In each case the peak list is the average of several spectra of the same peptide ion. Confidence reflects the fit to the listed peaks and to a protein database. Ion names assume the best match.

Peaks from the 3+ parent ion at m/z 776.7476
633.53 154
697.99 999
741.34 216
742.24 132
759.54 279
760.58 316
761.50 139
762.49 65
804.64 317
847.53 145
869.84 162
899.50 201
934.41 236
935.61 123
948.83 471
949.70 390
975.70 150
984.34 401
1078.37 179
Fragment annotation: y8 at 760.58, y9 at 847.53, y10 at 934.41, y19++ at 948.83, b10++ at 697.99, b11++ at 741.34, b13-H2O++ at 804.64, y8 M+1 at 761.50, y10 M+1 at 935.61
Best match: (itraq8)-QGMSAVFQQLSSGAVTSGLR
Conf.: 0.60
Other candidates: none

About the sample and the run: The sample derives from Arabidopsis thaliana. The data were collected using CID fragmentation. Low-resolution MS/MS; allow 0.5 m/z on fragment masses.